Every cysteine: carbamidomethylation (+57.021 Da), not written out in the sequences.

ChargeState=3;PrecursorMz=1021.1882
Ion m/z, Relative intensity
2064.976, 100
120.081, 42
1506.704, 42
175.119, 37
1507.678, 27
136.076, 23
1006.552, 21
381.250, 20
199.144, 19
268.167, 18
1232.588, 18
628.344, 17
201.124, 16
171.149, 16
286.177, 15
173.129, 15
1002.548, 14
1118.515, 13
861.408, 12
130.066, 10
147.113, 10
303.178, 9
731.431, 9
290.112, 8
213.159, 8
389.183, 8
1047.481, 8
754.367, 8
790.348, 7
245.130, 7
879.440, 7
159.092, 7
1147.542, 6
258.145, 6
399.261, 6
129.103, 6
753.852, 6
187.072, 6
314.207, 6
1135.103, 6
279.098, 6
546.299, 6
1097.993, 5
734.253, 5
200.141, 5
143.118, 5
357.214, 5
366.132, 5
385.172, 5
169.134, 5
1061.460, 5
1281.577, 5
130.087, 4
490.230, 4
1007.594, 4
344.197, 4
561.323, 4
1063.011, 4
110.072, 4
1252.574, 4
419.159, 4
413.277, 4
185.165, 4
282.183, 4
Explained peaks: 175.12 -> y1 | 546.30 -> y5 | 861.41 -> y8 | 1047.48 -> y9 | 1118.52 -> y10 | 1281.58 -> y11 | 1506.70 -> y13 | 753.85 -> y13(2+) | 2064.98 -> y18 | 199.14 -> b2 | 286.18 -> b3 | 399.26 -> b4 | 268.17 -> b3-18 | 381.25 -> b4-18 | 171.15 -> a2 | 173.13 -> SL-28 internal | 185.17 -> IV-28 internal | 201.12 -> SL internal | 213.16 -> IV internal | 245.13 -> PF internal | 258.15 -> EK internal | 314.21 -> SLL internal | 344.20 -> PFV internal | 357.21 -> SGIV internal | 389.18 -> PQY internal | 413.28 -> VSLL internal | 120.08 -> imm(F) | 136.08 -> imm(Y) | 159.09 -> imm(W)
Likeliest peptide: VVSLLSGIVEPFVSQPQYAWAEDEKGGR (prob. 0.90)
Modifications: none; Monoisotopic mass: 3060.5557 Da; Mass error: -4.2 ppm; Backbone bonds with an ion: 11 of 27; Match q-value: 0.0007; Taxon: Trypanosoma brucei; Observed mass: 3060.543 Da; Order taken from the database: L5-E10, P11-Q15, P16-Q17, A21-D23, E24-G27

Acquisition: organism=Trypanosoma brucei. The sample: material: cells; time: bloodstream form. Proteolysis: trypsin. MS used: Q Exactive. Peaks come from MaxQuant's processed lists, in which most multiply charged fragments are given as 1+.